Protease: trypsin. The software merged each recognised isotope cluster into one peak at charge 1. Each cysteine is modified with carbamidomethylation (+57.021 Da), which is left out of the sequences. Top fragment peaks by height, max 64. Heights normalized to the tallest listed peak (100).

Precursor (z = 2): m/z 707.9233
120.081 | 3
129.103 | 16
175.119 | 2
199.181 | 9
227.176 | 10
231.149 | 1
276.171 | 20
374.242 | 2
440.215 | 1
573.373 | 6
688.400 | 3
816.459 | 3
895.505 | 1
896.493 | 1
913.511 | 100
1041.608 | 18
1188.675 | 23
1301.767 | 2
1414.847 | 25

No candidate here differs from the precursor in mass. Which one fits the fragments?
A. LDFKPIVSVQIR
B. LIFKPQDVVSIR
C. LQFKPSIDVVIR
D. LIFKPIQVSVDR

Pick B, LIFKPQDVVSIR. Compare the matched b and y ions: 2 for A, 10 for B, 2 for C and 8 for D.

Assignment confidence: 0.99
Interpreted peaks:
m/z 175.119: y1
m/z 573.373: y5
m/z 688.400: y6
m/z 816.459: y7
m/z 913.511: y8
m/z 1041.608: y9
m/z 1188.675: y10
m/z 1301.767: y11
m/z 227.176: b2
m/z 374.242: b3
m/z 895.505: y8-18
m/z 896.493: y8-17
m/z 199.181: a2
m/z 1414.847: parent
m/z 276.171: FK internal
m/z 440.215: PQDV internal
m/z 120.081: immonium F